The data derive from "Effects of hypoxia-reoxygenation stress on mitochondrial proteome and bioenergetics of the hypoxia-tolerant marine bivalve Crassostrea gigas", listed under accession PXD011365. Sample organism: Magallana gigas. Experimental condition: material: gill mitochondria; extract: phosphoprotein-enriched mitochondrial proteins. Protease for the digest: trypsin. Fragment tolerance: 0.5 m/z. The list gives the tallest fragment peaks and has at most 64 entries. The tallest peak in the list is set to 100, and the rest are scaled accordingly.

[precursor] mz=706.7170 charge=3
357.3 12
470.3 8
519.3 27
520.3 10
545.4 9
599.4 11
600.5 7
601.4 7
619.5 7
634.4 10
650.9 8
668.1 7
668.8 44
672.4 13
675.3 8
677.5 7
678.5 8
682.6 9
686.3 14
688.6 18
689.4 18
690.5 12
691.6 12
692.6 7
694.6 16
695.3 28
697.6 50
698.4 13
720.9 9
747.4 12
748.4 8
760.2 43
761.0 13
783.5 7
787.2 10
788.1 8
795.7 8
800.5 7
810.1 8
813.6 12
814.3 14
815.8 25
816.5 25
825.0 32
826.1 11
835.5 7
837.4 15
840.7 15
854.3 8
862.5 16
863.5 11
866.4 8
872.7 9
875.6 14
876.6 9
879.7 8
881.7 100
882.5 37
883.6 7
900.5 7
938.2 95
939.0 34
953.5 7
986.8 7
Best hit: DKILETSLENLDLDPFKK (99%)
Mods: none; Molecular formula: C95H156N22O32; Share of listed intensity explained: 44%; Backbone bonds with an ion: 11 of 17; Order taken from the database: T6-L8, N10-L11, P15-K18
Peak identities:
ion	m/z
y15++	881.7
y16++	938.2
y17+++	668.8
y13++	760.2
y14++	825.0
y4	519.3
y7	862.5
b12++	686.3
b3	357.3
y6	747.4
y7 isotope	863.5
b5	599.4
y5	634.4
y4 isotope	520.3
y9++	545.4
b4	470.3
b14++	800.5
b8	900.5